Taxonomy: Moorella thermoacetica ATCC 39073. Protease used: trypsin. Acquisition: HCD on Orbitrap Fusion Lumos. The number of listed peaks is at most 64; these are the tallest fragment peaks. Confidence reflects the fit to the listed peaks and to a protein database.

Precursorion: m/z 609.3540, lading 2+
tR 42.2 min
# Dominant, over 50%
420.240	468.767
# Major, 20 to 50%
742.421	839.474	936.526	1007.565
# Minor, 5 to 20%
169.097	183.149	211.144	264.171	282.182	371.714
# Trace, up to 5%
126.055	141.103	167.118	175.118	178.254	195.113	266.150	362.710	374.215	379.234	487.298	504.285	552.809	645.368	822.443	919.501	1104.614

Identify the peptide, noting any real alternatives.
{"LPAPPPGTLAGAR": 0.99}

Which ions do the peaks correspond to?
468.77 (y10^2), 420.24 (y9^2), 839.47 (y9), 936.53 (y10), 742.42 (y8), 1007.57 (y11), 211.14 (b2), 371.71 (y8^2), 183.15 (a2), 169.10 (int(PA)), 264.17 (b3-H2O), 282.18 (b3), 141.10 (int(PA-CO)), 379.23 (b4), 645.37 (y7), 1104.61 (y12), 195.11 (int(PP)), 266.15 (int(PAP)), 552.81 (y12^2), 504.29 (y11^2), 167.12 (int(PP-CO)), 175.12 (y1), 374.22 (y4), 919.50 (y10-NH3), 822.44 (y9-NH3), 362.71 (y8-H2O^2), 487.30 (y5)

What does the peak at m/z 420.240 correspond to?
The ion y9^2 accounts for m/z 420.240: the last 9 residues (PPGTLAGAR), charge 2+.

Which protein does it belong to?
Bifunctional purine biosynthesis protein PurH (purH, Q2RGU9), residues 228 to 240; the same sequence is also encoded elsewhere (other genes: 1).

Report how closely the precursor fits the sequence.
The mass error is +0.5 ppm, as the calculated m/z is 609.3537.